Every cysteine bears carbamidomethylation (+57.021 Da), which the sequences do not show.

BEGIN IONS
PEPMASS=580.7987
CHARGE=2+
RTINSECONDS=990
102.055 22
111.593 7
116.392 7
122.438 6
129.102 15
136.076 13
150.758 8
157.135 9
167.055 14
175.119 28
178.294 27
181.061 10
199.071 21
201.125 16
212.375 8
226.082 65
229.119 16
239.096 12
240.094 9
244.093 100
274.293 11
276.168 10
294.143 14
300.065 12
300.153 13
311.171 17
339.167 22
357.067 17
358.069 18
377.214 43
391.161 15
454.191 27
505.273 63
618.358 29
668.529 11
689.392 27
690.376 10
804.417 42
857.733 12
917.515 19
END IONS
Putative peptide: ENLDAIQTTR (99%)
Formula: C47H81N15O19; Calculated mass: 1159.5833 Da; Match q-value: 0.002; Precursor neutral mass: 1159.583 Da; Stretches of unproven order: E1-N2
Peak assignments: a(1) = 102.06, y(1) = 175.12, LD-CO internal = 201.13, b(2)-H2O = 226.08, LD internal = 229.12, b(2) = 244.09, y(2) = 276.17, LDA internal = 300.15, b(3)-H2O = 339.17, y(3) = 377.21, b(4)-H2O = 454.19, y(4) = 505.27, y(5) = 618.36, y(6) = 689.39, y(7) = 804.42, y(8) = 917.52

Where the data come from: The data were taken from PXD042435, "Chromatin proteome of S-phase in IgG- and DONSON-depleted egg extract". Biological source: Xenopus laevis. Sample details: material: egg extract replicating chromatin; fraction: band 03. Protease: trypsin. The peptides were measured on Orbitrap Fusion Lumos.